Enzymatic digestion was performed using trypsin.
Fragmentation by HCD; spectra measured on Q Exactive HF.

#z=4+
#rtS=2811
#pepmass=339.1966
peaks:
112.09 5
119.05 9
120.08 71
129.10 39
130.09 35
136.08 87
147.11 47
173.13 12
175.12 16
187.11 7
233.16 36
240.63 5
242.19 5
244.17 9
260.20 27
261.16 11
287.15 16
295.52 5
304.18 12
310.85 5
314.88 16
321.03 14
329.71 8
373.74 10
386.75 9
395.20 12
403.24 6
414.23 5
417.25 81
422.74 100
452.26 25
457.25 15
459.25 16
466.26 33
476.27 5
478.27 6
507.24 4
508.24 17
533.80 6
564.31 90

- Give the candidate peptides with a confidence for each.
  {"FRVVRADSYLK": 0.99}

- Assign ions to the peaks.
  112.09 is immonium R-NH3, 120.08 is immonium F, 129.10 is y1-H2O, 130.09 is y1-NH3, 136.08 is immonium Y, 147.11 is y1, 242.19 is y2-H2O, 260.20 is y2, 287.15 is b2-NH3, 304.18 is b2, 329.71 is b5++, 403.24 is b3, 414.23 is b7-NH3++, 422.74 is b7++, 457.25 is b8-H2O++, 466.26 is b8++, 476.27 is y8++

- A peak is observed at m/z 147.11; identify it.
  The peak at m/z 147.11 is assigned to y1, which represents the last residue (K), charge 1+.

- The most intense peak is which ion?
  m/z 422.74 is identified as b7++, representing the first 7 residues (FRVVRAD), charge 2+.